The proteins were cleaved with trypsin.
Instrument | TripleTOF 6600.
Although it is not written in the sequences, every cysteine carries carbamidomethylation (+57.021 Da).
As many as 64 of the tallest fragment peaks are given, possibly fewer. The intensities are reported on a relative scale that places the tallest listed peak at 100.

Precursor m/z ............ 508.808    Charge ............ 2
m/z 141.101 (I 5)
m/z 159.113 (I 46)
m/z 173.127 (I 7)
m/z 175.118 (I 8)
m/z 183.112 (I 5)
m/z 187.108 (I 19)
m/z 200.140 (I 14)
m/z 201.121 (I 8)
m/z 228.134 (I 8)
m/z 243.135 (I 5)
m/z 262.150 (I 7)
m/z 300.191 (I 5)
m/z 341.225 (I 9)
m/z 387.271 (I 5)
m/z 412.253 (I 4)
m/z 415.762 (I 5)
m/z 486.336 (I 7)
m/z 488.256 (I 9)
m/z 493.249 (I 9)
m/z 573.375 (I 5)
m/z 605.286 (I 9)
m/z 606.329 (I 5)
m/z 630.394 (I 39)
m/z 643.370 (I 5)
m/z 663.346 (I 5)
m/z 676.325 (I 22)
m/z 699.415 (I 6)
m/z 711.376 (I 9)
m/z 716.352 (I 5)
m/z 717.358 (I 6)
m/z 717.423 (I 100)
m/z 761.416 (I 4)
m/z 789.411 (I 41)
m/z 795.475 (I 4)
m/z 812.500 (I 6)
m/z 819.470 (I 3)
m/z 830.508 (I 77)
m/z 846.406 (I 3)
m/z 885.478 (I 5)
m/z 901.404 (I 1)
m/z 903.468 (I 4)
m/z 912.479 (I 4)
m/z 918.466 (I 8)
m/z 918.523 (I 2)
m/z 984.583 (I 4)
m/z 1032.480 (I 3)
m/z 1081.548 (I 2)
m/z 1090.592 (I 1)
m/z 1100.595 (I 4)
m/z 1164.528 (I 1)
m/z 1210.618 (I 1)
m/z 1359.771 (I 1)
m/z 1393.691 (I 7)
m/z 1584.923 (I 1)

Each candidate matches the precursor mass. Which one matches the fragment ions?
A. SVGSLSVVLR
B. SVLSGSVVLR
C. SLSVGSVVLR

SVLSGSVVLR, candidate B.

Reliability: very high, 99%
Peaks accounted for: 175.118 y1, 387.271 y3, 486.336 y4, 573.375 y5, 630.394 y6, 717.423 y7, 830.508 y8, 415.762 y8^2+, 187.108 b2, 300.191 b3, 699.415 y7-H2O, 812.500 y8-H2O, 159.113 a2, 173.127 internal-LS-CO, 183.112 internal-LS-H2O, 201.121 internal-LS